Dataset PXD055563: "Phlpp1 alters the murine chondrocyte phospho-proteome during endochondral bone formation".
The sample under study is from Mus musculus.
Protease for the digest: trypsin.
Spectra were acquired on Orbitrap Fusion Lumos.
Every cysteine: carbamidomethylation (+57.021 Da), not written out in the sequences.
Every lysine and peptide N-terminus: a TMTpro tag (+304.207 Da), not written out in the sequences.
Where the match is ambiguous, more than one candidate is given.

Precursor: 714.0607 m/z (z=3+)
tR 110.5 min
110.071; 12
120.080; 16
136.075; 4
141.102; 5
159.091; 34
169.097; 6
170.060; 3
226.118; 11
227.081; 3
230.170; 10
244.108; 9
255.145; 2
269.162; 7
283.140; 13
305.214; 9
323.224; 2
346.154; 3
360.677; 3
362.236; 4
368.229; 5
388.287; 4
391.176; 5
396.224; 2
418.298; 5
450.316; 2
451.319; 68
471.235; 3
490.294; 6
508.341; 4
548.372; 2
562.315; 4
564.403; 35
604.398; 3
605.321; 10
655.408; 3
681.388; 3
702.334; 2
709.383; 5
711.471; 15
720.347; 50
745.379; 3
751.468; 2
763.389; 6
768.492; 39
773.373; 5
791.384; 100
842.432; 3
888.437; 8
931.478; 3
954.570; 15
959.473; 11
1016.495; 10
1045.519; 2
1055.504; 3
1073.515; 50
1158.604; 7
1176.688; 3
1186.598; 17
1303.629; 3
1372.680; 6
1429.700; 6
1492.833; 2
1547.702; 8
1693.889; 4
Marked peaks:
m/z 451.32: y(1) +K
m/z 564.40: y(2) +I
m/z 711.47: y(3) +F
m/z 768.49: y(4) +G
m/z 954.57: y(5) +W
m/z 362.24: b(1) +G
m/z 490.29: b(2) +Q
m/z 605.32: b(3) +D
m/z 720.35: b(4) +D
m/z 791.38: b(5) +A
m/z 888.44: b(6) +P
m/z 959.47: b(7) +A
m/z 1016.50: b(8) +G
m/z 1073.52: b(9) +G
m/z 1186.60: b(10) +I
m/z 1372.68: b(11) +W
m/z 1429.70: b(12) +G
m/z 751.47: y(4)-NH3
m/z 702.33: b(4)-H2O
m/z 773.37: b(5)-H2O
m/z 1055.50: b(9)-H2O
m/z 763.39: a(5)
m/z 931.48: a(7)
m/z 1045.52: a(9)
m/z 1158.60: a(10)
m/z 141.10: internal AP-CO
m/z 169.10: internal AP
m/z 226.12: internal PAG
m/z 244.11: internal WG
m/z 283.14: internal PAGG
m/z 391.18: internal WGF
m/z 396.22: internal PAGGI
m/z 120.08: imm F
m/z 159.09: imm W
m/z 305.21: whole tag
Sequence: GQDDAPAGGIWGFIK
Reliability: very strong, 99%
PTMs: only the fixed ones | Formula: C86[13C]14H152N20[15N]4O27 | Cleavages seen: 14 of 14 | Protein: Protein PRRC1 (Prrc1, Q3UPH1) | Protein's organism: Mus musculus | Observed mass: 2139.160 Da | Residues whose order the peaks leave open: none